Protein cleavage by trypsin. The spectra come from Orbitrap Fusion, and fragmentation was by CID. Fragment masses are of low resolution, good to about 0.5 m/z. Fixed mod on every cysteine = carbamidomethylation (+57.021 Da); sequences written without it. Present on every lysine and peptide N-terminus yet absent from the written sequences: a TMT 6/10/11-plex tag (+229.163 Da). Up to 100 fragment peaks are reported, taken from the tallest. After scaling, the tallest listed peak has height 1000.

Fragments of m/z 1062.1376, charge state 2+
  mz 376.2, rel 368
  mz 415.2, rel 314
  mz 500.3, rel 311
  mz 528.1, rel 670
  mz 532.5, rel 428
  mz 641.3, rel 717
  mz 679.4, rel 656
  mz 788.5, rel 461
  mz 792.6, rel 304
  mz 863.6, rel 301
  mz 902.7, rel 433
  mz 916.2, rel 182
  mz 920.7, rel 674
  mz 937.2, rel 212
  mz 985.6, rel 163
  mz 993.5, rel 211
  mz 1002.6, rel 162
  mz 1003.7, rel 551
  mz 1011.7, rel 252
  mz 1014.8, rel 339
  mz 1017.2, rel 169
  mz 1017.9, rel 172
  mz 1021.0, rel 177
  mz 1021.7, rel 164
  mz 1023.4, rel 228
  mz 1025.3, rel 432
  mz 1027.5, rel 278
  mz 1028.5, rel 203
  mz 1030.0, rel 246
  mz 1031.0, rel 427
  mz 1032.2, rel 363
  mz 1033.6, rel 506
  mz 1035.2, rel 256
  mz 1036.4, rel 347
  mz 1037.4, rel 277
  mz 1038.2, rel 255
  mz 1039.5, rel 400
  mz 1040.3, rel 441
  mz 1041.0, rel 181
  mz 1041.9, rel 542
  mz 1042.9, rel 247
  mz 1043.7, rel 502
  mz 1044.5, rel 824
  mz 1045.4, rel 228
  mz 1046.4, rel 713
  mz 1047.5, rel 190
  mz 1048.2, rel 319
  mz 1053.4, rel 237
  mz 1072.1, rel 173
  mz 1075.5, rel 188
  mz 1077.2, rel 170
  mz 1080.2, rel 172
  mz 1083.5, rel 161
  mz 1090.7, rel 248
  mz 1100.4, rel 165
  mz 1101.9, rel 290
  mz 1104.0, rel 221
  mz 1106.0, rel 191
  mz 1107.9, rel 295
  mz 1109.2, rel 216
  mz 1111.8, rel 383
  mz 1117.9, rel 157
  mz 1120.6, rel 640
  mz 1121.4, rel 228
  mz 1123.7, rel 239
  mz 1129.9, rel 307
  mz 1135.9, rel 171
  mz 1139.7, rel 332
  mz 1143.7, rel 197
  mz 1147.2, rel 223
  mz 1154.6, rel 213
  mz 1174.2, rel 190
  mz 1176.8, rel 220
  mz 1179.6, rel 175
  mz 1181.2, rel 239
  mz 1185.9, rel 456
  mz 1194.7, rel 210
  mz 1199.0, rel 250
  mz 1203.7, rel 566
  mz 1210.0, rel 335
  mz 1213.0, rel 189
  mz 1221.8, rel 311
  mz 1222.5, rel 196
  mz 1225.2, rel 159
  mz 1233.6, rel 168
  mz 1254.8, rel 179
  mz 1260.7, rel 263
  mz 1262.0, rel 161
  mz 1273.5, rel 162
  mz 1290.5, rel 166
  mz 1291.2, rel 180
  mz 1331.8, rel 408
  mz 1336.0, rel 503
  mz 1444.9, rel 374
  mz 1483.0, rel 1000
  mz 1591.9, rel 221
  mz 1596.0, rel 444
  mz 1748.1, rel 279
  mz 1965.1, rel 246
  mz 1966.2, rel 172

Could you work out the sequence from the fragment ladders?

Precursor m/z 1062.1376, charge 2+, neutral mass 2122.261 Da.

y series | from C-terminus | start H2O + H+ (19.018):
y1 376.2: +357.2 = K(+229.16)
y ion 532.5: +156.3 = tentatively R, or G + V, order unknown
y ion 679.4: +146.9 = F
y ion 792.6: +113.2 = L/I
y ion 863.6: +71.0 = A
y ion 920.7: +57.1 = G
y ion 1033.6: +112.9 = L/I
y ion 1120.6: +87.0 = S
y ion 1221.8: +101.2 = T
y ion 1336.0: +114.2 = N
y ion 1483.0: +147.0 = F
y ion 1596.0: +113.0 = L/I
Difference between MH+ and the last y ion: 527.3 = a gap, not read here

b series read N-terminus first; origin at a proton (1.007):
b2 415.2: +414.2 = tentatively A + N, or G + Q, after taking off the terminal +229.16, order unknown
b3 528.1: +112.9 = L/I
b4 641.3: +113.2 = L/I
b5 788.5: +147.2 = F
b6 902.7: +114.2 = N
b7 1003.7: +101.0 = T
b8 1090.7: +87.0 = S
b9 1203.7: +113.0 = L/I
b10 1260.7: +57.0 = G
b11 1331.8: +71.1 = A
b12 1444.9: +113.1 = L/I
b13 1591.9: +147.0 = F
b ion 1748.1: +156.2 = tentatively R, or G + V, order unknown
Gap between the last b ion and the whole peptide (MH+, less water): 357.2 = K(+229.16)

These steps get as far as [414.2 Da]LLFNTSLGALF[156.2 Da]K, leaving the gaps open. I and L are not distinguished.

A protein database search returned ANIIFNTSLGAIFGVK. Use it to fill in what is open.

414.2: [TMT6plex]-AN, 414.243 by calculation
156.2: GV, 156.090 by calculation
Total: 2122.256 Da calculated, 2122.261 Da from the precursor.

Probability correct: 99%
Peak labels: y1+ 376.2; b2+ 415.2; a3+ 500.3; b3+ 528.1; y3+ 532.5; b4+ 641.3; y4+ 679.4; b5+ 788.5; y5+ 792.6; y6+ 863.6; b6+ 902.7; y7+ 920.7; b7-H2O+ 985.6; b7+ 1003.7; y8+ 1033.6; parent-H2O++ 1053.4; b8+ 1090.7; y9+ 1120.6; b9+ 1203.7; y10+ 1221.8; b10+ 1260.7; b11+ 1331.8; y11+ 1336.0; b12+ 1444.9; y12+ 1483.0; b13+ 1591.9; y13+ 1596.0; b15+ 1748.1